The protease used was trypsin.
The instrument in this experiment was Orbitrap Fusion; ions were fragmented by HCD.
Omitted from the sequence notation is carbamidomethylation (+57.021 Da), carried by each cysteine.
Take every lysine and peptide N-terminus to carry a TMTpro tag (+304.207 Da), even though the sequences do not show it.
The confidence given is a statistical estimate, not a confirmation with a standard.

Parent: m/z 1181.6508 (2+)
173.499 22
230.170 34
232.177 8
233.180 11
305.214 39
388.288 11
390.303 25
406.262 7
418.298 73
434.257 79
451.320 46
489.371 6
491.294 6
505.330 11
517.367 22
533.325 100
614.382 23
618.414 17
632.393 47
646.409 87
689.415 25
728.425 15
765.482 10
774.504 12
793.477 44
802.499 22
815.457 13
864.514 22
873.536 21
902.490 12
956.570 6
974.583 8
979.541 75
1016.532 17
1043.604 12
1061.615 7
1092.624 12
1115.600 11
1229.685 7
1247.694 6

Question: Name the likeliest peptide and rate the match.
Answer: LVDGLATSWVNSSNYK
Match probability: 99%

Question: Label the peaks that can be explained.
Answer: 305.214 -> whole tag, 390.303 -> a1, 418.298 -> b1, 451.320 -> y1, 489.371 -> a2, 517.367 -> b2, 614.382 -> y2, 632.393 -> b3, 689.415 -> b4, 728.425 -> y3, 774.504 -> a5, 802.499 -> b5, 815.457 -> y4, 873.536 -> b6, 902.490 -> y5, 956.570 -> b7-H2O, 974.583 -> b7, 1016.532 -> y6, 1043.604 -> b8-H2O, 1061.615 -> b8, 1115.600 -> y7, 1229.685 -> b9-H2O, 1247.694 -> b9

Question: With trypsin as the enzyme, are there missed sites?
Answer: It has none.

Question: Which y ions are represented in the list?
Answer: y1, y2, y3, y4, y5, y6 and y7.

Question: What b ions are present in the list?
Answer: b1, b2, b3, b4, b5, b6, b7, b8 and b9.

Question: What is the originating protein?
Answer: Cytoplasmic linker associated protein 1 (Clasp1, F1LNQ9), residues 50 to 65.